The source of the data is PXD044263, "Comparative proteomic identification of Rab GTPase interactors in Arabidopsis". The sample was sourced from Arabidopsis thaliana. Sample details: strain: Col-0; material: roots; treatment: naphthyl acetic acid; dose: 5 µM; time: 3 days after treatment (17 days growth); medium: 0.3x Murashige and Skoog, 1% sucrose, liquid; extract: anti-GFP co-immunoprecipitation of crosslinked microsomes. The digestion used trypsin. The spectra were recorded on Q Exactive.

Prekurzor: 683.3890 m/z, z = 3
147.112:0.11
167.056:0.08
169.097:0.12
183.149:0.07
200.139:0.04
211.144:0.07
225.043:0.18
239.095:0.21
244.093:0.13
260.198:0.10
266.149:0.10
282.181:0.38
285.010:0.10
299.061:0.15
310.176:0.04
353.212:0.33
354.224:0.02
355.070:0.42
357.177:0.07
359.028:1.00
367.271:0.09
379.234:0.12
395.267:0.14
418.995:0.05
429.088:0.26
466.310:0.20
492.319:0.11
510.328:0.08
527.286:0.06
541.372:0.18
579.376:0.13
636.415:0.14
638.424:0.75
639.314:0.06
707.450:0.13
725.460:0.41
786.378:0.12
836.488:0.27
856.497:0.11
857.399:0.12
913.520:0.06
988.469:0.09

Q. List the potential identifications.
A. APIAILGAEIDQMSPPALLK (prob. 99%)

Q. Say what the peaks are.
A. 147.112 y1, 169.097 b2, 183.149 int PI-CO, 211.144 int PI, 244.093 int DQ, 260.198 y2, 266.149 int PPA, 282.181 b3, 353.212 b4, 354.224 y7-H2O++, 357.177 int IDQ, 379.234 int PPAL, 395.267 int PIAI, 466.310 b5, 492.319 int PPALL, 541.372 y5, 579.376 b6, 636.415 b7, 638.424 y6, 707.450 b8, 725.460 y7, 836.488 b9, 856.497 y8

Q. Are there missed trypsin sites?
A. No missed cleavages.